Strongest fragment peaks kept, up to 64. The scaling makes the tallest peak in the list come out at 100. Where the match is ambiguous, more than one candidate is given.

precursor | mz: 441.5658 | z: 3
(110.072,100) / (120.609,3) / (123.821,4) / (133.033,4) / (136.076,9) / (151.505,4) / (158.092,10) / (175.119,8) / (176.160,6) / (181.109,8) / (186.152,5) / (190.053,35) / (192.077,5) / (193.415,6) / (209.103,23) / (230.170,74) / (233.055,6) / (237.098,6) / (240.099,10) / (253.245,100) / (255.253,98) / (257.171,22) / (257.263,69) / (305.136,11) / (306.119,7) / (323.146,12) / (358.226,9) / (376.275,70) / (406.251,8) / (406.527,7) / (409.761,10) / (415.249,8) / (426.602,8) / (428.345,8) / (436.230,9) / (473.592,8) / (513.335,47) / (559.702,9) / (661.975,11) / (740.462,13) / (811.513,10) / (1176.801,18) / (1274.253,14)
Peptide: [+42.0106]-M[+15.9949]NAHANLHK[+229.1629]
Confidence: 99%
Mods: acetylation on the N-terminus, oxidation on M1 and a TMT 6/10/11-plex tag on K9; Chemical formula: C53[13C]4H92N17[15N]O16S; Calculated monoisotopic mass: 1321.6764 Da; Share of listed intensity explained: 44%; Species: Pisum sativum; Neutral mass: 1321.676 Da; Residues the ladder does not order: N2-H4, N6-L7
Matched peaks: 110.072 [imm. H], 230.170 [intact tag], 376.275 [y1], 513.335 [y2], 190.053 [b1], 257.171 [y2++], 740.462 [y4], 323.146 [NAH internal], 240.099 [b2-CH4SO], 436.230 [HANL internal], 406.251 [y5++]

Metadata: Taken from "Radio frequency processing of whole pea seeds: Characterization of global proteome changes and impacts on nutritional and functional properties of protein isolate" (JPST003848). Sampled organism(s): Lathyrus oleraceus subsp. oleraceus. Sample details: material: seed protein isolate. Digested with trypsin. Acquisition was done on Q Exactive.